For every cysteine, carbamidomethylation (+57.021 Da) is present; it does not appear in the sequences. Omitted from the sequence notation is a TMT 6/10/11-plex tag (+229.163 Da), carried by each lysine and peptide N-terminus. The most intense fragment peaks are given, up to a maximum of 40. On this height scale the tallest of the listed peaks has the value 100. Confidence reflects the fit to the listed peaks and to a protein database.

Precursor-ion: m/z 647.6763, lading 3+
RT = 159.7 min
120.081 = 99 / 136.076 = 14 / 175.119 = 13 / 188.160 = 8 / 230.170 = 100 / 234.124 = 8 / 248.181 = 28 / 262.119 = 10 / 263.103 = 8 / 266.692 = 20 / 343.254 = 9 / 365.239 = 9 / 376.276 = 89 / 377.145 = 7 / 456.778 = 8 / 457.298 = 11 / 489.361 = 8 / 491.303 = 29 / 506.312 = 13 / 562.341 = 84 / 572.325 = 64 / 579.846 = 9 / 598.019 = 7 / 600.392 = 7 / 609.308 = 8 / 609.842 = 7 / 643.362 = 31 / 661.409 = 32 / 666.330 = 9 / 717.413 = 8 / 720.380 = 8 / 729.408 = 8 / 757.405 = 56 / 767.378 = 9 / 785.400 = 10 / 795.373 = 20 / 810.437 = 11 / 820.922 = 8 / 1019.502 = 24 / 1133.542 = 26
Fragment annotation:
* 376.28 = y(1)
* 491.30 = y(2)
* 562.34 = y(3)
* 661.41 = y(4)
* 343.25 = b(1)
* 457.30 = b(2)
* 572.33 = b(3)
* 643.36 = b(4)
* 757.41 = b(5)
* 1019.50 = b(7)
* 1133.54 = b(8)
* 729.41 = a(5)
* 234.12 = int NF-CO
* 262.12 = int NF
* 263.10 = int FD
* 377.15 = int NFD
* 120.08 = immonium F
* 230.17 = whole tag
Rank 1: LNDANFDNFVADK (prob. 99%)
Molecular formula: C81[13C]8H135N19[15N]2O27
Theoretical neutral mass: 1940.0045 Da
Bonds covered: 11 of 12
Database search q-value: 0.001
Protein match: Protein disulfide-isomerase A4 (PDIA4, P13667)

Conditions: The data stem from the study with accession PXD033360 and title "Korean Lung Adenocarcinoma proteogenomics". Sample organism: Homo sapiens. Sample details: material: lung tissue; clinical group: never-smoker lung adenocarcinoma without EGFR or ALK alteration; extract: tryptic peptides, high-pH reversed-phase fraction, global proteome; fraction: 14. Digestion protease: trypsin. Fragment spectra were generated by HCD and measured on Q Exactive.